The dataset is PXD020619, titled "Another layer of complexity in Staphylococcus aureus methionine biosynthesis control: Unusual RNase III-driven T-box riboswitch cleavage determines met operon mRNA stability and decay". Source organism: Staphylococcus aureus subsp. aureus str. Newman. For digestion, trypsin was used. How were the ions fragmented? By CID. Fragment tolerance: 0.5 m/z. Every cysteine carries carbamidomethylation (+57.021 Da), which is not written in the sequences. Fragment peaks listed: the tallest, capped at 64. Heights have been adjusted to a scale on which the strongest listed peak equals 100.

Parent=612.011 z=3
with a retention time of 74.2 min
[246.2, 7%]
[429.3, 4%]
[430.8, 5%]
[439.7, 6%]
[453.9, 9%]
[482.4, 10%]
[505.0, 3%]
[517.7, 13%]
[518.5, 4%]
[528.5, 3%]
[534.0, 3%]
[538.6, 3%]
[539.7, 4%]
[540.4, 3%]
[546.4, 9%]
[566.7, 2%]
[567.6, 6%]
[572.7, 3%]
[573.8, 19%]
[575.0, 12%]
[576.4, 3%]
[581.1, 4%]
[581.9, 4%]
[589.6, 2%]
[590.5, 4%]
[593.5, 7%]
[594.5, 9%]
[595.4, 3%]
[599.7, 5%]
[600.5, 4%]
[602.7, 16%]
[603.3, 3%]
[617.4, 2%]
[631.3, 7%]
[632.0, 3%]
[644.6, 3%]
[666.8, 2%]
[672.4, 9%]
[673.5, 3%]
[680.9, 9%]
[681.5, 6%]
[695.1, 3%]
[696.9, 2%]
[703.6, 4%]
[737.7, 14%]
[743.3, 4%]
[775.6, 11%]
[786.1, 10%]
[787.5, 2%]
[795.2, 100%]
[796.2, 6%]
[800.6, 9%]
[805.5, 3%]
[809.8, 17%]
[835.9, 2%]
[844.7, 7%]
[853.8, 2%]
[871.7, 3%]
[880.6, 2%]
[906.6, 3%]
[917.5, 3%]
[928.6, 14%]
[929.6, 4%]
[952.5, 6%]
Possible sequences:
1) DTSLRVPHGAGGIVLDVK	0.99
PTMs: none; Chemical formula: C80H136N24O25; Theoretical neutral mass: 1833.0108 Da; Bond coverage: 9 of 17; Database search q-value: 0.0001; Taxon: Staphylococcus aureus; Precursor neutral mass: 1833.011 Da; Order not shown by the fragments: D1-T2, S3-V6, P7-H8, G12-V14, V17-K18
Assignments: 246.2 is y2; 453.9 is b8++; 482.4 is b9++; 517.7 is b10++; 546.4 is b11++; 581.9 is y12++; 672.4 is b6; 673.5 is b6 isotope; 680.9 is b14++; 737.7 is b15++; 786.1 is b16-H2O++; 795.2 is b16++; 800.6 is y8; 809.8 is y16++; 871.7 is y9; 906.6 is b8; 928.6 is y10; 929.6 is y10 isotope